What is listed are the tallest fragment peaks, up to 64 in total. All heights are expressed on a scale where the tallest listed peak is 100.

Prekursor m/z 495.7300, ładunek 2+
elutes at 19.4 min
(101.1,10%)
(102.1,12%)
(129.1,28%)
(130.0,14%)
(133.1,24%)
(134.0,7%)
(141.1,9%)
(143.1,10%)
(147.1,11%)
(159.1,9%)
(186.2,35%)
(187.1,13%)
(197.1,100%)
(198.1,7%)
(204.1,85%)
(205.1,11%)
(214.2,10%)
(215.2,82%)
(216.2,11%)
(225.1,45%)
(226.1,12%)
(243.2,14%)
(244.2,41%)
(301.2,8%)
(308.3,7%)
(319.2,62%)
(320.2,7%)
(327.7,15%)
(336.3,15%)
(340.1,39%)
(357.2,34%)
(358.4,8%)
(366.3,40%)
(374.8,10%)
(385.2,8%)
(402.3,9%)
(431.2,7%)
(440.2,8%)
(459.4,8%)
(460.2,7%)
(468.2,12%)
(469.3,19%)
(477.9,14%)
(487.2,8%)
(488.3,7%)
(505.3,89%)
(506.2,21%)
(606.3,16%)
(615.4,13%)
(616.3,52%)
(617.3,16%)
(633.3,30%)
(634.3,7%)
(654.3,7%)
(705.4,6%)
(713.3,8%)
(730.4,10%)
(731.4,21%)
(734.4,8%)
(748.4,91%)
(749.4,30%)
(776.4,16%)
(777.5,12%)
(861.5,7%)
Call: ELDQWDGK
Assignment confidence: confident
Formula: C43H63N11O16 | Explained intensity: 58% | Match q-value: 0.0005 | Species: Ruminiclostridium cellulolyticum | Observed mass: 989.445 Da
Peak identities:
(101.1,10%) = none
(102.1,12%) = a1
(129.1,28%) = y1-H2O
(130.0,14%) = none
(133.1,24%) = none
(134.0,7%) = none
(141.1,9%) = none
(143.1,10%) = none
(147.1,11%) = y1
(159.1,9%) = imm(W)
(186.2,35%) = y2-H2O
(187.1,13%) = none
(197.1,100%) = none
(198.1,7%) = none
(204.1,85%) = y2
(205.1,11%) = none
(214.2,10%) = none
(215.2,82%) = a2
(216.2,11%) = none
(225.1,45%) = b2-H2O
(226.1,12%) = none
(243.2,14%) = b2
(244.2,41%) = none
(301.2,8%) = y3-H2O
(308.3,7%) = y5-H2O++
(319.2,62%) = y3
(320.2,7%) = none
(327.7,15%) = none
(336.3,15%) = none
(340.1,39%) = b3-H2O
(357.2,34%) = none
(358.4,8%) = none
(366.3,40%) = none
(374.8,10%) = y6++
(385.2,8%) = none
(402.3,9%) = none
(431.2,7%) = y7++
(440.2,8%) = none
(459.4,8%) = none
(460.2,7%) = none
(468.2,12%) = b4-H2O
(469.3,19%) = none
(477.9,14%) = none
(487.2,8%) = none
(488.3,7%) = none
(505.3,89%) = y4
(506.2,21%) = y4 13C
(606.3,16%) = none
(615.4,13%) = none
(616.3,52%) = y5-NH3
(617.3,16%) = y5-NH3 13C
(633.3,30%) = y5
(634.3,7%) = y5 13C
(654.3,7%) = b5-H2O
(705.4,6%) = none
(713.3,8%) = none
(730.4,10%) = none
(731.4,21%) = none
(734.4,8%) = none
(748.4,91%) = y6
(749.4,30%) = y6 13C
(776.4,16%) = none
(777.5,12%) = none
(861.5,7%) = y7

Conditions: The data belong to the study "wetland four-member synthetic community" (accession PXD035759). Cell pellets lysed in SDS/DTT buffer at 60 °C, TCA/acetone precipitation, filter-aided sample preparation with Trypsin/LysC digestion; 2D-LC-MS/MS, label-free, on an Orbitrap instrument. The sample: organism: Ruminiclostridium cellulolyticum + Desulfovibrio vulgaris + Methanospirillum hungatei + Methanosaeta concilii; strain: H10 + Hildenborough + JF-1 + GP6; material: cells (quad-culture cell pellet); medium: modified VM medium with 10 g/L cellulose. Digestion of the proteins employed trypsin. MS/MS on LTQ Orbitrap Elite, fragmentation by HCD. Expect fragment mass errors of up to 0.5 m/z.